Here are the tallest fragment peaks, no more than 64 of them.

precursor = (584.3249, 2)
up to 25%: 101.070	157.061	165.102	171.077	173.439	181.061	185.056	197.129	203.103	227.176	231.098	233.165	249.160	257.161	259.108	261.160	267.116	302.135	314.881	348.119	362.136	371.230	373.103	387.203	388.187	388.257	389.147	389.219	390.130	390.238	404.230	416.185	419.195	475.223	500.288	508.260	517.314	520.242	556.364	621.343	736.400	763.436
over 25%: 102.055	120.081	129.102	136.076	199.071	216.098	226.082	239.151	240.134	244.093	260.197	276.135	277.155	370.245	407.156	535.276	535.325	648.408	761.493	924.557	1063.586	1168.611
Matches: {"NEYLIFQKI": "99%"}
Modifications: none
Bonds covered: 6 of 8
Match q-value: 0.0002
Fragment matches: y2 260.197, y3 388.257, y4 535.325, y5 648.408, y6 761.493, y7 924.557, b2 244.093, b3 407.156, b4 520.242, y3-H2O 370.245, y3-NH3 371.230, y4-H2O 517.314, b2-H2O 226.082, b3-H2O 389.147, b3-NH3 390.130, a2 216.098, LI internal 227.176, IF-CO internal 233.165, YL-CO internal 249.160, QK internal 257.161, IF internal 261.160, FQ internal 276.135, YL internal 277.155, IFQ internal 389.219, YLI internal 390.238, FQK internal 404.230, imm Q 101.070, imm E 102.055, imm F 120.081, imm Y 136.076

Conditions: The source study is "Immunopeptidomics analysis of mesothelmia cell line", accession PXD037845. Derived from Homo sapiens. HLA class I immunopeptidome of a patient-derived epithelioid mesothelioma cell line, explored to find candidate tumor antigens (cancer testis antigens, endogenous retrovirus-derived and modified peptides) for vaccines. HLA-I peptides were immunoprecipitated from one cell line and fractionated into 10 pooled RP-HPLC fractions, each analysed by LC-MS/MS. No protease was used to prepare these peptides. These spectra were measured on Orbitrap Fusion.